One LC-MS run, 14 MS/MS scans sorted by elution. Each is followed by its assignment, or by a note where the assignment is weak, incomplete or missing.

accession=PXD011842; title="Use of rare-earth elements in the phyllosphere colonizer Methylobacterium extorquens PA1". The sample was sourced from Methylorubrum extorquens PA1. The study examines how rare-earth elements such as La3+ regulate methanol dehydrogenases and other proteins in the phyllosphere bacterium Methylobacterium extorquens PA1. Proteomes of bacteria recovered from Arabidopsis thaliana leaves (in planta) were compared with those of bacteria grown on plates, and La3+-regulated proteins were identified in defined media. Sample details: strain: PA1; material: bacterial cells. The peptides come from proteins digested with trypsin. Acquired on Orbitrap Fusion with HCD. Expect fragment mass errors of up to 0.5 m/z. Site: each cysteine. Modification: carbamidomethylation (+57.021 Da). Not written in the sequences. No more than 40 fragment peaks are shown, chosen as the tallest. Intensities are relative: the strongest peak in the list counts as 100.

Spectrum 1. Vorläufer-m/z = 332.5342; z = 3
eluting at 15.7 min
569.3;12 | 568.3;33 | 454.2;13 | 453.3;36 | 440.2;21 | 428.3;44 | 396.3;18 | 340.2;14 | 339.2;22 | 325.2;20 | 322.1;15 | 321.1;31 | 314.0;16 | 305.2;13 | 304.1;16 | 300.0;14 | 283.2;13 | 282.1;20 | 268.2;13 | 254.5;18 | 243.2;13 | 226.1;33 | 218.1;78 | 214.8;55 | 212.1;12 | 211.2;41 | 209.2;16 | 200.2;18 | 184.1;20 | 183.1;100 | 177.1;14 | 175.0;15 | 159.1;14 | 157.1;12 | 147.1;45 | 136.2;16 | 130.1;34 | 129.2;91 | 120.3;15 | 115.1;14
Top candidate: KPIGGDPIAK
Est. probability: 99%
Matched intensity: 37%; Order taken from the database: K1-P2, P7-I8
Annotation:
  147.1 y1 +K
  218.1 y2 +A
  428.3 y4 +PI
  214.8 y4++
  226.1 b2 +KP
  339.2 b3 +I
  396.3 b4 +G
  453.3 b5 +G
  568.3 b6 +D
  454.2 b5 13C
  569.3 b6 13C

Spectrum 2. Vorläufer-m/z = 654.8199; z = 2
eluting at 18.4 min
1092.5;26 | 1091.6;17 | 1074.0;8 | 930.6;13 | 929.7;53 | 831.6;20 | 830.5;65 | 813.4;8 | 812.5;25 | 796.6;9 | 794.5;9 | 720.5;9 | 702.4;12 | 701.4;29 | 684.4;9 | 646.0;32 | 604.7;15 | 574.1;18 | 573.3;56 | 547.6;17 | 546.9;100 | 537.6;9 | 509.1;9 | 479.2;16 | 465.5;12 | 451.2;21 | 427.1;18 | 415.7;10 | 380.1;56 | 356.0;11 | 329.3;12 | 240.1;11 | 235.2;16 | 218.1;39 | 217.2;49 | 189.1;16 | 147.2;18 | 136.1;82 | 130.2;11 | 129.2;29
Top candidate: TDYVEKPEEAK
Est. probability: 99%
Matched intensity: 80%; Order taken from the database: T1-D2, P7-E9
Annotation:
  147.2 y1 +K
  573.3 y5
  701.4 y6 +K
  830.5 y7 +E
  415.7 y7++
  929.7 y8 +V
  465.5 y8++
  1092.5 y9 +Y
  546.9 y9++
  217.2 b2 +TD
  380.1 b3 +Y
  479.2 b4 +V
  1091.6 b9
  129.2 y1-H2O
  329.3 y3-H2O
  684.4 y6-NH3
  812.5 y7-H2O
  189.1 a2
  451.2 a4
  646.0 precursor-H2O++
  136.1 imm. Y
  574.1 y5 13C
  702.4 y6 13C
  831.6 y7 13C
  930.6 y8 13C

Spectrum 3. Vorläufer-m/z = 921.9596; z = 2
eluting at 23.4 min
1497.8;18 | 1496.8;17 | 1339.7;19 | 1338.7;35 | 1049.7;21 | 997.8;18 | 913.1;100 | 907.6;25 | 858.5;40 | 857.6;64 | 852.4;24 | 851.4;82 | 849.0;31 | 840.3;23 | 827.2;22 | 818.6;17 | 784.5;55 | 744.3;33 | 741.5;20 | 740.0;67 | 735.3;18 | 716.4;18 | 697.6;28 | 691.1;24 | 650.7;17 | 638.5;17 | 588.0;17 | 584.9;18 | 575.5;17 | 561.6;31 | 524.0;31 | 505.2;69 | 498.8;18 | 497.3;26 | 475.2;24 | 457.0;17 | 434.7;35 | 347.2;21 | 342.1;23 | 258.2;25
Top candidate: RMGHAGAIISATGDSAAEK
Est. probability: 90%
Matched intensity: 36%; Order taken from the database: R1-I8, S10-D14, S15-A16, E18-K19
Annotation:
  347.2 y3 +AEK
  505.2 y5 +SA
  1049.7 y11
  907.6 b9
  1338.7 b14
  1496.8 b16 +SA
  784.5 b17++ +A
  258.2 y2-H2O
  849.0 b18++ or y9
  913.1 precursor-H2O++
  1339.7 b14 13C
  1497.8 b16 13C

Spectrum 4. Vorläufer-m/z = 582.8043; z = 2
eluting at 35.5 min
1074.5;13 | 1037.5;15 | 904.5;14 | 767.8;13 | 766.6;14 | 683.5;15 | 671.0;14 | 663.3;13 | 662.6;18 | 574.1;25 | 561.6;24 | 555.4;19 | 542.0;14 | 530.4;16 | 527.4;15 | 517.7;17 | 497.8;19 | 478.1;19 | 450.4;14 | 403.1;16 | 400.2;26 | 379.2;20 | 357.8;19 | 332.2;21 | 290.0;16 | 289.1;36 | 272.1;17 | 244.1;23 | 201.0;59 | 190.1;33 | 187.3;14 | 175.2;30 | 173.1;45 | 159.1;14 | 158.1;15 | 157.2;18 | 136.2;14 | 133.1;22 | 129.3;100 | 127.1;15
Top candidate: KGTLDFVDNR
Est. probability: 90%
Matched intensity: 19%; Order taken from the database: K1-L4, D5-F6, V7-D8
Annotation:
  175.2 y1 +R
  289.1 y2 +N
  400.2 b4
  662.6 b6 +DF
  157.2 y1-H2O
  272.1 y2-NH3
  574.1 precursor-H2O++

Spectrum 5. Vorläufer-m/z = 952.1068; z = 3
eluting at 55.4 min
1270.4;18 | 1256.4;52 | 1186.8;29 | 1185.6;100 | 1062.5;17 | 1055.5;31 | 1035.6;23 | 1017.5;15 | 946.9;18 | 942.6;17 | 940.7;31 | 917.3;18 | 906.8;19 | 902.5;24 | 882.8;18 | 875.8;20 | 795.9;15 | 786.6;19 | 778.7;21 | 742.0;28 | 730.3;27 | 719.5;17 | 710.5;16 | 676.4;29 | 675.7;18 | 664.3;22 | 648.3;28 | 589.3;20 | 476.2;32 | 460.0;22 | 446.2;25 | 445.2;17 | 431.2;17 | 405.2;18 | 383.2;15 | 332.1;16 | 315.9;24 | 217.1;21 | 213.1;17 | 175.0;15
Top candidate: SEVESDVVARDTEATETEETSLATER
Est. probability: 90%
Matched intensity: 31%; Order taken from the database: S1-E2, V3-E4, S5-E13, A14-T17, E18-T20, T24-E25
Annotation:
  175.0 y1 +R
  405.2 y3 +TE
  476.2 y4 +A
  589.3 y5 +L
  676.4 y6 +S
  1035.6 y9 +EET
  719.5 y13++
  217.1 b2 +SE
  445.2 b4 +VE
  1017.5 y9-H2O
  710.5 y13-H2O++
  786.6 b15-H2O++
  1055.5 y19++ or b10-NH3
  1270.4 y23++ or b12-H2O

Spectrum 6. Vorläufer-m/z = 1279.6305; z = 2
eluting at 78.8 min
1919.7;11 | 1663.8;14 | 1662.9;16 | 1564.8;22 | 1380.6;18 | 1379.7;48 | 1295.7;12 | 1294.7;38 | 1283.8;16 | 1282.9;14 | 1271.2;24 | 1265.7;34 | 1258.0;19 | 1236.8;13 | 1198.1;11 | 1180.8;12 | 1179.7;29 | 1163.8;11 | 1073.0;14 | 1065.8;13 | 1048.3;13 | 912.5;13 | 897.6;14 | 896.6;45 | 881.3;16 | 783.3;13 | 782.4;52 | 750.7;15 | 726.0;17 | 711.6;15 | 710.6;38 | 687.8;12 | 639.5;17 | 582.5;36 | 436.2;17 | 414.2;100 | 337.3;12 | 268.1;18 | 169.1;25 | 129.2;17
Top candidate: [Gln->pyro-Glu]-QGLATRGDYFGDDALVGEAGPAPAVK
Est. probability: 90%
Matched intensity: 66%; Order taken from the database: Q1-G2, L3-D8, Y9-D12, L15-V16, G17-E18, P21-A22, P23-K26
Annotation:
  414.2 y4
  582.5 y6 +PA
  639.5 y7 +G
  710.6 y8 +A
  896.6 y10 +GE
  1179.7 y13 +ALV
  1294.7 y14 +D
  169.1 b2 +[Gln->pyro-Glu]-QG
  782.4 b8
  1379.7 b13
  726.0 b14++ +A
  1662.9 b16 +LV
  129.2 y1-H2O
  436.2 b5-H2O
  711.6 y8 13C
  783.3 b8 13C
  897.6 y10 13C
  1180.8 y13 13C
  1295.7 y14 13C
  1380.6 b13 13C
  1663.8 b16 13C

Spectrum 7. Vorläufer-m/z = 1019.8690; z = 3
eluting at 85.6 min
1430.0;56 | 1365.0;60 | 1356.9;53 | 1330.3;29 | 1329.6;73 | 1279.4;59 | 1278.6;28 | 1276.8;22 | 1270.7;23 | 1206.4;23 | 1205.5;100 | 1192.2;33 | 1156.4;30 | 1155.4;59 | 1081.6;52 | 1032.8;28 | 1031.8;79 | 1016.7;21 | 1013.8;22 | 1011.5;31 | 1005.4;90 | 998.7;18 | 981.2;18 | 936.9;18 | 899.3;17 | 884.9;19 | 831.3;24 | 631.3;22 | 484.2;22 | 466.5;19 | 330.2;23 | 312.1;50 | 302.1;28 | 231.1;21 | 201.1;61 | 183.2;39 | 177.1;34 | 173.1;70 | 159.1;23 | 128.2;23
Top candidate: VTEATFTFVAIDEVGRPRPIPVEGEVASA
Est. probability: 90%
Matched intensity: 52%; Order taken from the database: V1-T2, T7-F8, A10-A27, S28-A29
Annotation:
  177.1 y2 +SA
  1031.8 y20++
  1081.6 y21++ +V
  1205.5 y23++ +TF
  1278.6 y24++ +F
  1329.6 y25++ +T
  1365.0 y26++ +A
  201.1 b2 +VT
  330.2 b3 +E
  159.1 y2-H2O
  183.2 b2-H2O
  312.1 b3-H2O
  484.2 b5-H2O
  631.3 b6-H2O
  173.1 a2
  302.1 a3
  1013.8 precursor-H2O+++

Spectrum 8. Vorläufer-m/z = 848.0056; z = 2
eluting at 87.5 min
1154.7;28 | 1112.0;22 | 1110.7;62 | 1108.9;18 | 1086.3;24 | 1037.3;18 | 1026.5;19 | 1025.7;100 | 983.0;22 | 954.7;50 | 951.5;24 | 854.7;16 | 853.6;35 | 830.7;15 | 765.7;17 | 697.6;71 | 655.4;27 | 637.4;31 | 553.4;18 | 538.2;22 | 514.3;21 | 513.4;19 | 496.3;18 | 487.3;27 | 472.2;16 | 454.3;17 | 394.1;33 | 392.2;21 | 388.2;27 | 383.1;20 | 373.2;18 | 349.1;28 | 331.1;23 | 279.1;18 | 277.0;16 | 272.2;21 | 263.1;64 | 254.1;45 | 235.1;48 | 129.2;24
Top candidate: ASLAEIGVTGVPLVGIAK
Est. probability: 99%
Matched intensity: 37%; Order taken from the database: A1-L3, A4-E5, G7-V8, G10-V11, P12-L13, I16-K18
Annotation:
  331.1 y3 +IAK
  388.2 y4 +G
  487.3 y5 +V
  697.6 y7 +PL
  853.6 y9 +GV
  954.7 y10 +T
  1110.7 y12 +GV
  272.2 b3 +ASL
  472.2 b5 +AE
  129.2 y1-H2O
  254.1 b3-H2O
  454.3 b5-H2O
  854.7 y9 13C

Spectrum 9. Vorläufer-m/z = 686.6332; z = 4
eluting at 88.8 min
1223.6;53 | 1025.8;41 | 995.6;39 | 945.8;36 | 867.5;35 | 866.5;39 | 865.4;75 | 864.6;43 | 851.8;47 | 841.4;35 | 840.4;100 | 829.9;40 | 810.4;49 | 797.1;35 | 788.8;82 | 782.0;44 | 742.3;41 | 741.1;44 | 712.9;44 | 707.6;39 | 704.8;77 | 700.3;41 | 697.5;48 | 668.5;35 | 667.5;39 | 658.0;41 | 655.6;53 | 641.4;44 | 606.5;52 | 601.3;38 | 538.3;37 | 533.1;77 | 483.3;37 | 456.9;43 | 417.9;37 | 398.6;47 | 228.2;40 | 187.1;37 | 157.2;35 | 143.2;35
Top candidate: WGRLDIVVGNAGILGNLMPVSHVTPK
Est. probability: 90%
Matched intensity: 14%; Order taken from the database: W1-V7, V8-A11, G12-L17, P19-K26
Annotation:
  864.6 y8
  995.6 y9 +M
  782.0 y15++
  840.4 b7
  841.4 b7 13C

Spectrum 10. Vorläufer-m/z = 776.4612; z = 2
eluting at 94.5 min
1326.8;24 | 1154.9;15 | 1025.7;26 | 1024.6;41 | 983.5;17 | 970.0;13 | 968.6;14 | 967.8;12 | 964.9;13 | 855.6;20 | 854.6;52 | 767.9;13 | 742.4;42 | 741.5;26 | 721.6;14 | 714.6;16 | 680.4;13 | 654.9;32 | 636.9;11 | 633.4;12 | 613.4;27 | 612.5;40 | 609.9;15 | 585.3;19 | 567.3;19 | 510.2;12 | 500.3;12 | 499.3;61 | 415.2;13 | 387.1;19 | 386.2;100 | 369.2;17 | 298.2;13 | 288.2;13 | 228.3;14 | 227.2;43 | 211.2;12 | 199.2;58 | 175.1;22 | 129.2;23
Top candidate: ILATEGLLELLPNR
Est. probability: 99%
Matched intensity: 63%; Order taken from the database: T4-E5, P12-N13
Annotation:
  175.1 y1 +R
  386.2 y3 +PN
  499.3 y4 +L
  612.5 y5 +L
  741.5 y6 +E
  854.6 y7 +L
  967.8 y8 +L
  1024.6 y9 +G
  227.2 b2 +IL
  298.2 b3 +A
  585.3 b6 +TEG
  369.2 y3-NH3
  510.2 b5-H2O
  567.3 b6-H2O
  680.4 b7-H2O
  199.2 a2
  387.1 y3 13C
  855.6 y7 13C
  1025.7 y9 13C

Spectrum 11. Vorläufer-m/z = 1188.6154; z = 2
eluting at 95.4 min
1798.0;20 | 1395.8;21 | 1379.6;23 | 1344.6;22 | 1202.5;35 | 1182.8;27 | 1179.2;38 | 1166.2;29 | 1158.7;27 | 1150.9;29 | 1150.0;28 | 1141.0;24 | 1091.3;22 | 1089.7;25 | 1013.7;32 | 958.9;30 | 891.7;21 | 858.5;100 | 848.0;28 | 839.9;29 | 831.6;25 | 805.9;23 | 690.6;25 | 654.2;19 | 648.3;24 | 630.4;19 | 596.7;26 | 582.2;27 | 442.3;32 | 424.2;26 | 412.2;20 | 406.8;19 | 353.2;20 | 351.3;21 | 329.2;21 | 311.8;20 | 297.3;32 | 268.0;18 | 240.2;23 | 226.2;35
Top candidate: TAASVVALTAFAALCAPAQAQDTK
Est. probability: 60%
Annotation:
  690.6 y6
  858.5 y8 +PA
  1089.7 y10 +CA
  1202.5 y11 +L
  1344.6 y13 +AA
  226.2 b3-H2O
  412.2 b5-H2O
  1798.0 b19-NH3
  1179.2 precursor-H2O++

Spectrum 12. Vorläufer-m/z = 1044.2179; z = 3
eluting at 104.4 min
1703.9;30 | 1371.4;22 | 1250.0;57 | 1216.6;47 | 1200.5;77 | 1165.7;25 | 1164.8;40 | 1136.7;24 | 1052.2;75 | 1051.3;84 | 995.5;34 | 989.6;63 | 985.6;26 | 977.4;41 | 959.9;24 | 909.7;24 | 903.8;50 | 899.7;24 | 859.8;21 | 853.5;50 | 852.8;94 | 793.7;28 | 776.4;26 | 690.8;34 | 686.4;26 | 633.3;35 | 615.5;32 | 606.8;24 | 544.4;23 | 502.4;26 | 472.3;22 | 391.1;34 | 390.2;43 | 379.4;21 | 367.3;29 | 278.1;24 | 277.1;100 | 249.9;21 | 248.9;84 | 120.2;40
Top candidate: FEIATAVAGAVLGINPFDQPDVEASKIETK
Est. probability: 90%
Matched intensity: 53%; Order taken from the database: A4-A6, V7-A8, G9-V11, L12-I14, P16-Q19, P20-E23, A24-K30
Annotation:
  776.4 y7
  1216.6 y11
  1703.9 y15
  852.8 y15++
  909.7 y16++ +N
  606.8 y16+++
  1051.3 y19++ +LGI
  1164.8 y22++ +GAV
  1250.0 y24++ +VA
  1371.4 y27++ +ATA
  995.5 y29+++ +EI
  277.1 b2 +FE
  390.2 b3 +I
  633.3 b6 +ATA
  472.3 y4-H2O
  985.6 y18-H2O++
  544.4 b5-H2O
  1200.5 b13 or y23++
  120.2 imm. F

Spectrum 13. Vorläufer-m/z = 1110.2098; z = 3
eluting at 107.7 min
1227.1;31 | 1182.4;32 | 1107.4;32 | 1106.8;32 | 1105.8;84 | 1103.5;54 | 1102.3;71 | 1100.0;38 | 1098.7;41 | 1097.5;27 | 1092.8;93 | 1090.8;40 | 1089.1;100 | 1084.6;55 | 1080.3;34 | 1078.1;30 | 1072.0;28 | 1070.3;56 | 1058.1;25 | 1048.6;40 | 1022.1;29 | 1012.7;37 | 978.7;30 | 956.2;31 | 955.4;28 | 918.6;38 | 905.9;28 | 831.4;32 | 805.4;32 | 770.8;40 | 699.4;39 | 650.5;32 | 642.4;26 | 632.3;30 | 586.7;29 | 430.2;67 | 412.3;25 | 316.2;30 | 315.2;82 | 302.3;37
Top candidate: VIENGSETFGFDAQTETYVDLIEAGIVDPAK
Est. probability: 60%
Annotation:
  315.2 y3 +PAK
  430.2 y4 +D
  642.4 y6 +IV
  699.4 y7 +G
  1012.7 y10 +IEA
  412.3 y4-H2O

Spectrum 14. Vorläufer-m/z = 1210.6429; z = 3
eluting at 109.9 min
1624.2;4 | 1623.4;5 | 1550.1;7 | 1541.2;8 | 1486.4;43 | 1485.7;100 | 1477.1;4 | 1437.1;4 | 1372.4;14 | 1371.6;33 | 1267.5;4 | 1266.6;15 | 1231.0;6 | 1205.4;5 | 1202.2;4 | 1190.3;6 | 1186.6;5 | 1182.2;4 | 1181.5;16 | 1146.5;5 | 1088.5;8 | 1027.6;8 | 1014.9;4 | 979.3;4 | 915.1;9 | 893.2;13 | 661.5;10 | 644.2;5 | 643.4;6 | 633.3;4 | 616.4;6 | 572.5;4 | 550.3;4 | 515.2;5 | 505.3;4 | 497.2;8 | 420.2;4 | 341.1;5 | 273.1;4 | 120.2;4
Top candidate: IGSGAFQPMPIAVADFAGDASLGTLVASVITNNLRR
Est. probability: 90%
Matched intensity: 62%; Order taken from the database: I1-Q7, P10-I11, A14-D15, G18-D19, A20-V26, A27-V29, I30-R36
Annotation:
  572.5 y10++
  893.2 y17++
  979.3 y19++ +GD
  1014.9 y20++ +A
  1088.5 y21++ +F
  1181.5 y23++ +AD
  1231.0 y24++ +V
  1266.6 y25++ +A
  1371.6 y27++ +PI
  1437.1 y28++ +M
  1485.7 y29++ +P
  661.5 b7
  1372.4 b29++
  515.2 b6-H2O
  643.4 b7-H2O
  505.3 a6
  633.3 a7
  120.2 imm. F